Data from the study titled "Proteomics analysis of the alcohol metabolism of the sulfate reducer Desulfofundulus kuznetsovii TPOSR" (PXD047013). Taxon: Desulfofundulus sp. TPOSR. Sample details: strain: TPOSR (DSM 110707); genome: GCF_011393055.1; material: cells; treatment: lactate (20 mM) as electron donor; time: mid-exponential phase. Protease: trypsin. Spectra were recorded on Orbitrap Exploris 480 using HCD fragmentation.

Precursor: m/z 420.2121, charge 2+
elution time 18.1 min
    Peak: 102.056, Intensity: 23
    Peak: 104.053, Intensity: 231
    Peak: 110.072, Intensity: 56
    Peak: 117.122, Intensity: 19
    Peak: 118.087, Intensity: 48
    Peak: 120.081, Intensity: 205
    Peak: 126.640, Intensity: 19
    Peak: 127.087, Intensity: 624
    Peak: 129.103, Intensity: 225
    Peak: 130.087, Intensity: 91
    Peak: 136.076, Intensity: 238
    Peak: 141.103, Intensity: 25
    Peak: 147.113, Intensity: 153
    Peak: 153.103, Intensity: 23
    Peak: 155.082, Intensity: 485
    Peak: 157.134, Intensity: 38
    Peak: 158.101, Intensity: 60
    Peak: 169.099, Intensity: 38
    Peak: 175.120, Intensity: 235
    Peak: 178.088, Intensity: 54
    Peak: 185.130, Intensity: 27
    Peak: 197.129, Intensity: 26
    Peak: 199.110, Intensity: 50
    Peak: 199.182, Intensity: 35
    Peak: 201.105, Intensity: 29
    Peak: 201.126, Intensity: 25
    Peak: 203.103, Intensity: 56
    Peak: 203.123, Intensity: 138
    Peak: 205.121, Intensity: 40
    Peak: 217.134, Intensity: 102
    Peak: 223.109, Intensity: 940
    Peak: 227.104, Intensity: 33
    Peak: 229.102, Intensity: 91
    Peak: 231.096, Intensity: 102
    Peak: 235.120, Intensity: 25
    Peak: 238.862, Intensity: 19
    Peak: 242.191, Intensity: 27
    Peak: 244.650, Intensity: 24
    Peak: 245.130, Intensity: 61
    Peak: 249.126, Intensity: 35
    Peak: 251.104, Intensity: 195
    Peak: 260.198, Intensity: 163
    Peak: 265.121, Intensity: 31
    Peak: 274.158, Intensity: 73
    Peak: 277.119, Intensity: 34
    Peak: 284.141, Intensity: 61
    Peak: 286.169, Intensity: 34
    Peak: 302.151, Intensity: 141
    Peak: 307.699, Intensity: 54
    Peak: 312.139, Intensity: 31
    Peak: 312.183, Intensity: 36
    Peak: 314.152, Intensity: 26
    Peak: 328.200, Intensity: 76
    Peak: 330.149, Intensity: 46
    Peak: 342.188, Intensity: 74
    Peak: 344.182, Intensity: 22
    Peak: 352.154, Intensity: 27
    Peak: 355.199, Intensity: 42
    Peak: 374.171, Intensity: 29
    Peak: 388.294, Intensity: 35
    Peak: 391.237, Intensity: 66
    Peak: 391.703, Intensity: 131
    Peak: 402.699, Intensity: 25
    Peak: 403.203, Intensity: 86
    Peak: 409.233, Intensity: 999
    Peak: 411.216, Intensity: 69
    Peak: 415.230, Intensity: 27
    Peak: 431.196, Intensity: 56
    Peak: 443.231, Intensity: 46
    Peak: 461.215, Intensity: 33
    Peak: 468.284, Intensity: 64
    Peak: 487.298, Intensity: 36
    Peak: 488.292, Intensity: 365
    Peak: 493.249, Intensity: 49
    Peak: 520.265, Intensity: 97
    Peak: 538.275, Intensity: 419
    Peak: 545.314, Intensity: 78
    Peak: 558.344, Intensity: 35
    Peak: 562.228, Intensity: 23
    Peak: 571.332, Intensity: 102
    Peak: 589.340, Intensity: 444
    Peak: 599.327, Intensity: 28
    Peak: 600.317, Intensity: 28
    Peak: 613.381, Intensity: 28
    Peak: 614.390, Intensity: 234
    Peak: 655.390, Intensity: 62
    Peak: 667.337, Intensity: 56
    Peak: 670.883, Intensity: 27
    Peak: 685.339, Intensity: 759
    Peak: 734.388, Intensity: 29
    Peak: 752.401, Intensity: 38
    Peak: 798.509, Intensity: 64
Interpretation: GPFEPHR
Confidence in the match: very strong
Not ruled out: none close
Mods: none; Chemical formula: C38H54N12O10; Monoisotopic mass: 838.4086 Da; Precursor mass error: +1.3 ppm; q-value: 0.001; Order taken from the database: none
Ion assignments:
y1: 175.120
y2: 312.183
y3: 409.233
y4: 538.275
y5: 685.339
y6 2+: 391.703
b2: 155.082
b3: 302.151
b4: 431.196
y4-H2O: 520.265
y5-H2O: 667.337
b3-H2O: 284.141
a2: 127.087
a3: 274.158
a4: 403.203
internal-EP-CO: 199.110
internal-PF-CO: 217.134
internal-EP: 227.104
internal-PH: 235.120
internal-PF: 245.130
internal-FE-CO: 249.126
internal-FE: 277.119
internal-PFE: 374.171
E immonium: 102.056
H immonium: 110.072
F immonium: 120.081